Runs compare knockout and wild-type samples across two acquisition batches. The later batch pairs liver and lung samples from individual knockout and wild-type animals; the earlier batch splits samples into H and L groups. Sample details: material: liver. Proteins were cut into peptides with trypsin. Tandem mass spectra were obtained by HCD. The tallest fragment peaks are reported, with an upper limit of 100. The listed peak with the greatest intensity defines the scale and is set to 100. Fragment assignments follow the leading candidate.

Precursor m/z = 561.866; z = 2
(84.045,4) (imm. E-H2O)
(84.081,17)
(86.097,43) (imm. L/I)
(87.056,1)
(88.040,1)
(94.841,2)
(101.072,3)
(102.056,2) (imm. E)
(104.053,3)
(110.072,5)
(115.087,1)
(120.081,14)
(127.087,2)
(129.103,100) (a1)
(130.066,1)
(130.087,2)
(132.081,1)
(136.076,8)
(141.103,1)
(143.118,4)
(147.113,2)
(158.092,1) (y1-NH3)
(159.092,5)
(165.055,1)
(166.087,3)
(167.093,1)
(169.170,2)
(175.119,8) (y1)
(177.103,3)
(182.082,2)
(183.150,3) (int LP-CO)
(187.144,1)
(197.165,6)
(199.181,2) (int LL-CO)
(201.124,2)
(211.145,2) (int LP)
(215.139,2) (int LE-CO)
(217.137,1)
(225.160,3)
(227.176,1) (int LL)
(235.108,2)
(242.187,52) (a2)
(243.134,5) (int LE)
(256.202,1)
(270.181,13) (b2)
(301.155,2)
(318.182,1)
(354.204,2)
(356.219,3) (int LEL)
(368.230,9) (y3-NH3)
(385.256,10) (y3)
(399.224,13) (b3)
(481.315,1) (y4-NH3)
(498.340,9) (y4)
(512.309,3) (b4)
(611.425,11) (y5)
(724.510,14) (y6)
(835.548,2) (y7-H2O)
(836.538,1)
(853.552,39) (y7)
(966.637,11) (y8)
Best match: [Carbamidomethyl]-VLELLLPIR (confidence 0.85)
Calculated monoisotopic mass: 1121.7172 Da
Intensity explained: 77%
Bond coverage: 7 of 8
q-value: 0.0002
Precursor neutral mass: 1121.717 Da